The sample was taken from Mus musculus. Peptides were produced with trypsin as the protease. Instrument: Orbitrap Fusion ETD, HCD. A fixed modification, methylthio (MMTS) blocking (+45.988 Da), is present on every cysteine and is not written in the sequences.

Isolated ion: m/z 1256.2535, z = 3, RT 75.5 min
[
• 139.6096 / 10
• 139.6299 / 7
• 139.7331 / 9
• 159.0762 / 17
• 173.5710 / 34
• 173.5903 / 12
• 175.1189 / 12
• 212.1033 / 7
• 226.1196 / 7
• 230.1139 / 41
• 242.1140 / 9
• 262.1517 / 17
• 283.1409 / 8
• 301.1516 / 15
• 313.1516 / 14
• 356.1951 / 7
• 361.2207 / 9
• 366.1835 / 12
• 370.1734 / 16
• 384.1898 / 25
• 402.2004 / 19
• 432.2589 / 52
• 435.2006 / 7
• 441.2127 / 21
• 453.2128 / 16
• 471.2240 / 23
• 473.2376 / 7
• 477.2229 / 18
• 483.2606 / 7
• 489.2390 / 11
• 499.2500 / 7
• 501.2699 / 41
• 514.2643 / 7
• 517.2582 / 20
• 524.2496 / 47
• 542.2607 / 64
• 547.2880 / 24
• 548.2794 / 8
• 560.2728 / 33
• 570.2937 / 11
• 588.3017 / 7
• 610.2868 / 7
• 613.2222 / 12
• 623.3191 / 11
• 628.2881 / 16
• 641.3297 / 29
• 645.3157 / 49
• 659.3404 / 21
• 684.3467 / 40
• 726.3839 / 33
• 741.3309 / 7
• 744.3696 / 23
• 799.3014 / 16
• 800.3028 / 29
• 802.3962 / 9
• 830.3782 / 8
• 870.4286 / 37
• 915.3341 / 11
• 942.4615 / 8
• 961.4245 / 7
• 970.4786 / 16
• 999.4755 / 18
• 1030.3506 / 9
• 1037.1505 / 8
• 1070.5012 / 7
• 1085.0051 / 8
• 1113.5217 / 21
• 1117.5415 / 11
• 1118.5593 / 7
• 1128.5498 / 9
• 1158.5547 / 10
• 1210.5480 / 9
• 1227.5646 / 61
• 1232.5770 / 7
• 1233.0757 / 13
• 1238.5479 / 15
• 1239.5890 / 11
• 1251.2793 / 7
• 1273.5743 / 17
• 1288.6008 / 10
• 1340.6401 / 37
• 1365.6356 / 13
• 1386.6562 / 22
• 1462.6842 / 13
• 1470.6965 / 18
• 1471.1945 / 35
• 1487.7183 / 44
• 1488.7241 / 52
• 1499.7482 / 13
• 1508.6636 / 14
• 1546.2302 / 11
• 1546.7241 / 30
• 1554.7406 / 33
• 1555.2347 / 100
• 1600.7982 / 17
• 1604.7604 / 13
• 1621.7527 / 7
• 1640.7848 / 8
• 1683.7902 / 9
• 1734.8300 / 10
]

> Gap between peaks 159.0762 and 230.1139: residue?
The peaks are 71.0377 apart, matching alanine (A) with residue mass 71.0371.

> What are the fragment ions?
[(175.1189, "y1 +R"), (262.1517, "y2 +S"), (361.2207, "y3 +V"), (432.2589, "y4 +A"), (547.2880, "y5 +D"), (684.3467, "y6 +H"), (870.4286, "y7 +W"), (999.4755, "y8 +E"), (1113.5217, "y9 +N"), (1227.5646, "y10 +N"), (1340.6401, "y11 +I"), (1487.7183, "y12 +F"), (744.3696, "y12²⁺"), (1600.7982, "y13 +I"), (1232.5770, "y20²⁺"), (1470.6965, "y24²⁺"), (1554.7406, "y26²⁺ +PA"), (159.0762, "b2 +SA"), (230.1139, "b3 +A"), (301.1516, "b4 +A"), (402.2004, "b5 +T"), (489.2390, "b6 +S"), (560.2728, "b7 +A"), (659.3404, "b8 +V"), (588.3017, "b13²⁺"), (1210.5480, "y10-NH3"), (1546.2302, "y26-NH3²⁺"), (212.1033, "b3-H2O"), (283.1409, "b4-H2O"), (384.1898, "b5-H2O"), (471.2240, "b6-H2O"), (542.2607, "b7-H2O"), (641.3297, "b8-H2O"), (1158.5547, "b13-NH3"), (226.1196, "int. QP"), (356.1951, "int. NQI"), (477.2229, "int. PNHQ"), (517.2582, "int. PAPNH"), (645.3157, "int. PAPNHQ"), (1233.0757, "y20²⁺ isotope"), (1471.1945, "y24²⁺ isotope"), (1488.7241, "y12 isotope"), (1546.7241, "y26-NH3²⁺ isotope"), (1555.2347, "y26²⁺ isotope")]

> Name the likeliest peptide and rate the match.
SAAATSAVPAPNHQPEVFCNQIFINNEWHDAVSR
Posterior probability: 99%

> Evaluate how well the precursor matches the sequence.
The expected m/z is 1256.2545, making the error -0.8 ppm.

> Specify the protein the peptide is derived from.
Aldehyde dehydrogenase, mitochondrial (Aldh2, P47738), residues 20 to 53.

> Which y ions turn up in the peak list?
y1, y2, y3, y4, y5, y6, y7, y8, y9, y10, y11, y12, y13, y20, y24 and y26.